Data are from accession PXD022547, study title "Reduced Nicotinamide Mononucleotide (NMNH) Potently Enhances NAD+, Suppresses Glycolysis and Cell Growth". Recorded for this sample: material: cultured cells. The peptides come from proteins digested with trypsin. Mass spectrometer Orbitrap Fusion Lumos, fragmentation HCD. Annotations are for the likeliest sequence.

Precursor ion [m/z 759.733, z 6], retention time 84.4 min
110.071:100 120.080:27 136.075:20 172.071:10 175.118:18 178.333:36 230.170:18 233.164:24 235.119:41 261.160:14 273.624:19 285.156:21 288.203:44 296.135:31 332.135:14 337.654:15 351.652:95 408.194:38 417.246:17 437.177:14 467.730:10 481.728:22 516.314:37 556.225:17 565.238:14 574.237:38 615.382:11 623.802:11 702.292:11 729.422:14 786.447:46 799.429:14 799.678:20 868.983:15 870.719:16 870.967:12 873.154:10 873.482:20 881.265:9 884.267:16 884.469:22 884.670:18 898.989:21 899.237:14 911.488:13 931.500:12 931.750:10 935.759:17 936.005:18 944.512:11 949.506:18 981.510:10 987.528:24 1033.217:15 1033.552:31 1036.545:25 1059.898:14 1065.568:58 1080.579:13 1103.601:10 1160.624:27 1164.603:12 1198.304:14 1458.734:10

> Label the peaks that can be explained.
m/z 110.071: immonium H
m/z 120.080: immonium F
m/z 136.075: immonium Y
m/z 172.071: GN internal
m/z 175.118: y1
m/z 230.170: intact tag
m/z 233.164: LF-CO internal
m/z 235.119: b2
m/z 261.160: LF internal
m/z 285.156: IGN internal
m/z 288.203: y2
m/z 332.135: b3-H2O
m/z 351.652: b6^2+
m/z 408.194: b7^2+
m/z 417.246: y3
m/z 437.177: b4
m/z 481.728: b8^2+
m/z 516.314: y4
m/z 556.225: b5-H2O
m/z 565.238: PDSHQ internal
m/z 574.237: b5
m/z 615.382: y5
m/z 623.802: b11^2+
m/z 702.292: b6
m/z 729.422: y6
m/z 786.447: y7
m/z 873.154: y18^3+
m/z 873.482: y18^3+ isotope
m/z 911.488: y19^3+
m/z 931.500: y8-H2O
m/z 944.512: y20^3+
m/z 949.506: y8
m/z 987.528: y21^3+
m/z 1033.217: y22^3+
m/z 1033.552: y22^3+ isotope
m/z 1036.545: y9
m/z 1065.568: y23^3+
m/z 1164.603: y10
m/z 1458.734: y12

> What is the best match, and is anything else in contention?
1. HPDSHQLFIGNLPHEVDK[TMT6plex]SELK[TMT6plex]DFFQSYGNVVELR - almost certain, 99%

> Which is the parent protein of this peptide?
Ras GTPase-activating protein-binding protein 1 (G3BP1, Q13283), residues 336 to 370.

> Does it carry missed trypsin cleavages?
The missed-cleavage count is 2, with no cut after K18 and K22.